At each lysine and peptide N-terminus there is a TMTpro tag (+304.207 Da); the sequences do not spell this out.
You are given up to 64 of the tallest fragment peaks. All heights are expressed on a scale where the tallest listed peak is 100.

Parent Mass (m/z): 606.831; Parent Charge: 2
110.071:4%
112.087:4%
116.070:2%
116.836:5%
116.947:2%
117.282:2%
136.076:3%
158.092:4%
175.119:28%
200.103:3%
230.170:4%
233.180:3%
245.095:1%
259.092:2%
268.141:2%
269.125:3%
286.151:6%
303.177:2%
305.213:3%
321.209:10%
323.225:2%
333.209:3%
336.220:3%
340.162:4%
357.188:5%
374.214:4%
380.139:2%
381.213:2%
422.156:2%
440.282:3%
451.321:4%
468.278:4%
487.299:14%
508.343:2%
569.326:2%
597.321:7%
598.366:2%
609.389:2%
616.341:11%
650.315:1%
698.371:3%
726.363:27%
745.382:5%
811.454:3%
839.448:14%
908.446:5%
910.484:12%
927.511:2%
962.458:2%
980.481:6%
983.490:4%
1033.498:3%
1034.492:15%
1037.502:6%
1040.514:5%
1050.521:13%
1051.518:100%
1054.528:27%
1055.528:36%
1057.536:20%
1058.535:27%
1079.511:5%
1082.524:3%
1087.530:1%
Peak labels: 112.09 [immonium R-NH3]; 136.08 [immonium Y]; 158.09 [y1-NH3+]; 175.12 [y1+]; 286.15 [y2-NH3+]; 303.18 [y2+]; 305.21 [cleaved tag]; 357.19 [y3-NH3+]; 374.21 [y3+]; 440.28 [a1+]; 468.28 [b1+]; 487.30 [y4+]; 569.33 [a2+]; 597.32 [b2+]; 616.34 [y5+]; 698.37 [a3+]; 726.36 [b3+]; 745.38 [y6+]; 811.45 [a4+]; 839.45 [b4+]; 910.48 [b5+]
Best candidate: YEEIAQR (confidence 99%)
Matched intensity: 32%
Bonds covered: 6 of 6
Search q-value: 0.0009
Order not fixed by the main ion series: none

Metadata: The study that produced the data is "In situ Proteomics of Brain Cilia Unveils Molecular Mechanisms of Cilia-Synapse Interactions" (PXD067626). Organism of origin: Mus musculus. Sample details: extract: streptavidin-enriched biotinylated proteins; fraction: fraction 2. Cleaved with trypsin. Fragmentation: HCD.